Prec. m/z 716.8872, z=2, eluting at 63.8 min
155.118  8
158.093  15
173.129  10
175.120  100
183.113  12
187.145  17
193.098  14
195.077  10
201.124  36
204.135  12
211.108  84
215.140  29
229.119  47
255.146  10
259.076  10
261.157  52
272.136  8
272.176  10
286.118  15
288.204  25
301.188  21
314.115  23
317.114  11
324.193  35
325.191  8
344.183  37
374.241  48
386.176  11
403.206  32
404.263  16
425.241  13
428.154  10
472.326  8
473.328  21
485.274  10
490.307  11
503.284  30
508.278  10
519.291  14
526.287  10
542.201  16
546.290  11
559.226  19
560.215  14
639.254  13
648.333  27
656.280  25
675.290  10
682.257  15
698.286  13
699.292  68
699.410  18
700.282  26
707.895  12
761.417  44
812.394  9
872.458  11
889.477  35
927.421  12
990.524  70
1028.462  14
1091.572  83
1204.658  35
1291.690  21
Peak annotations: [(158.093, "y1-NH3"), (175.120, "y1"), (187.145, "internal LT-CO"), (201.124, "a2"), (211.108, "b2-H2O"), (215.140, "internal LT"), (229.119, "b2"), (324.193, "b3-H2O"), (404.263, "y3"), (425.241, "b4-H2O"), (519.291, "y4"), (526.287, "b5-H2O"), (546.290, "y9++"), (648.333, "y5"), (761.417, "y6"), (872.458, "y7-NH3"), (889.477, "y7"), (990.524, "y8"), (1091.572, "y9"), (1204.658, "y10"), (1291.690, "y11")]
Top candidate: (ac)-VSLTTQLEDTKR
How sure: 0.85
Chemical formula: C60H105N17O23; Precursor mass error: +2.0 ppm; Share of listed intensity explained: 49%; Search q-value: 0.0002

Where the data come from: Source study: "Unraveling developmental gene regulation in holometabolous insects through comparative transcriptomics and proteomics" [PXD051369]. The sample was sourced from Bombyx mori. Sample details: material: whole animal; time: pupa, day 3 post-pupation; stage: pupa. Proteins were cut into peptides with trypsin. Spectra were acquired by HCD fragmentation; the instrument was Orbitrap Exploris 480.